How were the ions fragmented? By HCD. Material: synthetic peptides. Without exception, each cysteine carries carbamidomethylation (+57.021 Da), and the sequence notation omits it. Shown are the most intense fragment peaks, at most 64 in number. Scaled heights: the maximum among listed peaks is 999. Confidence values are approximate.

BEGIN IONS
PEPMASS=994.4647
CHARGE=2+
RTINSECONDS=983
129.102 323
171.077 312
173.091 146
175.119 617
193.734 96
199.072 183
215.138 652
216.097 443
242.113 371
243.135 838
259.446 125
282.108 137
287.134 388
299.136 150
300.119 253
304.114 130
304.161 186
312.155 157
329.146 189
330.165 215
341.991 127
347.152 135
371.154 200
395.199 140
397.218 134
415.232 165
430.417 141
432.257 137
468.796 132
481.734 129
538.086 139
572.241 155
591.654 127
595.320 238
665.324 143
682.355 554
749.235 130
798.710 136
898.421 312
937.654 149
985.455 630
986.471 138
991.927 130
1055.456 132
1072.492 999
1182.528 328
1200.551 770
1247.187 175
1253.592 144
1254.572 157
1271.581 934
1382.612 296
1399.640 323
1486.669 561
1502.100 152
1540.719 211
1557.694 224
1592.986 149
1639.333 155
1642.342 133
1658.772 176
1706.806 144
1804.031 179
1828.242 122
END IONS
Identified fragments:
m/z 175.119: y1
m/z 304.161: y2
m/z 432.257: y3
m/z 595.320: y4
m/z 682.355: y5
m/z 898.421: y7
m/z 985.455: y8
m/z 1072.492: y9
m/z 1200.551: y10
m/z 1271.581: y11
m/z 1399.640: y12
m/z 1486.669: y13
m/z 1557.694: y14
m/z 1658.772: y15
m/z 243.135: b2
m/z 330.165: b3
m/z 287.134: y2-NH3
m/z 415.232: y3-NH3
m/z 665.324: y5-NH3
m/z 1055.456: y9-NH3
m/z 1182.528: y10-H2O
m/z 1253.592: y11-H2O
m/z 1254.572: y11-NH3
m/z 1382.612: y12-NH3
m/z 312.155: b3-H2O
m/z 215.138: a2
m/z 173.091: int TA
m/z 216.097: int SQ
m/z 304.114: int SSE
Call: IESTASQAQSSSESYKER
Confidence: confident, 99%
Other possibilities: nothing close
Chemical formula: C80H130N24O35; Monoisotopic mass: 1986.9130 Da; Matched intensity: 65%; Cleavages seen: 15 of 17